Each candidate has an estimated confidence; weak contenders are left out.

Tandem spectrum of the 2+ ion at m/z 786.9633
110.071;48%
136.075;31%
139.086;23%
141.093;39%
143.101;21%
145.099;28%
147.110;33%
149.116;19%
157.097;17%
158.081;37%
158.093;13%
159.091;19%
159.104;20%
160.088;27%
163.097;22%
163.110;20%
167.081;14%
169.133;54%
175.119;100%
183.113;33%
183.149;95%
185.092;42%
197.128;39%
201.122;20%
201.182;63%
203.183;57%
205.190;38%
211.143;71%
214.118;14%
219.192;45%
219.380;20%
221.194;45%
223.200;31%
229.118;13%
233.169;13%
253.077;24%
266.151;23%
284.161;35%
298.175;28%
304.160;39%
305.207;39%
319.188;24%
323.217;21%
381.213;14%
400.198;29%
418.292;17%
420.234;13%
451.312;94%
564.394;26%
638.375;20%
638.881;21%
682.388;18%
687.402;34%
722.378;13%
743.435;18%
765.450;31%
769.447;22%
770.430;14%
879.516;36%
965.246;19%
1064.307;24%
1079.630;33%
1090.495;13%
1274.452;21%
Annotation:
- 451.312: y1
- 564.394: y2
- 879.516: y5
- 1079.630: y7
- 638.375: y9++
- 211.143: b2
- 298.175: b3
- 183.149: a2
- 266.151: SPV-H2O internal
- 284.161: SPV internal
- 381.213: PSPV internal
- 638.881: y9++ iso1
Top candidate: LPSPVSLNSNIK(+304.21)
Estimated probability: 99%
Runners-up: none found
Formula: C63[13C]7H121N18[15N]O21
Theoretical neutral mass: 1571.9190 Da
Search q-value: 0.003
Stretches of unproven order: L1-P2, P4-V5, S6-L7, N8-N10

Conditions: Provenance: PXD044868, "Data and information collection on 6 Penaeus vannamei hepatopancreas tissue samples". organism=Penaeus vannamei. Sample conditions: material: hepatopancreas; treatment: white spot syndrome virus infection; time: 12 h post infection. Digestion: trypsin. Instrument: Q Exactive HF.